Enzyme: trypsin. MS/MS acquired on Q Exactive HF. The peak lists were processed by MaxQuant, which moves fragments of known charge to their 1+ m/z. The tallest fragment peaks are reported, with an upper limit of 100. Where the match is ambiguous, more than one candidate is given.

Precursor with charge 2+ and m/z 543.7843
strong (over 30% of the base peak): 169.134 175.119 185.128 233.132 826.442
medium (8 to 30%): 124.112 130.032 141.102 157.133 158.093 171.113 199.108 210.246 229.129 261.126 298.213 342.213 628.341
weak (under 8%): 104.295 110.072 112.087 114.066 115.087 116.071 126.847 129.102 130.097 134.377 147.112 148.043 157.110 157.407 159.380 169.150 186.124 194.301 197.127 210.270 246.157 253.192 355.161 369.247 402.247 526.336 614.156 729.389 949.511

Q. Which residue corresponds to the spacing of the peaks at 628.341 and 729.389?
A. Taking the difference yields 101.048, in agreement with threonine (T), residue mass 101.048.

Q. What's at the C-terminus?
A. Arginine (R).

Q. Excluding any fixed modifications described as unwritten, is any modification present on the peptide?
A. Yes, it has oxidation on M1.

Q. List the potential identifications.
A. M(+15.99)LPTPEQVR
Confidence: firm, 99%

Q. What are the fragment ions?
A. 112.087 is imm R-NH3, 157.110 is y_1-H2O, 158.093 is y_1-NH3, 171.113 is int PT-CO, 175.119 is y_1, 197.127 is b_2-CH4SO, 199.108 is int PT, 233.132 is a_2, 261.126 is b_2, 355.161 is int PEQ, 402.247 is y_3, 628.341 is y_5, 729.389 is y_6, 826.442 is y_7

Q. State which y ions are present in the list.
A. y1, y3, y5, y6 and y7.

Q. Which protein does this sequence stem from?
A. BolA family transcriptional regulator (bolA, Q0K684), residues 1 to 9.

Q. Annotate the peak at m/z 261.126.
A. The identity of the m/z 261.126 peak is b_2: the first 2 residues (ML), charge 1+.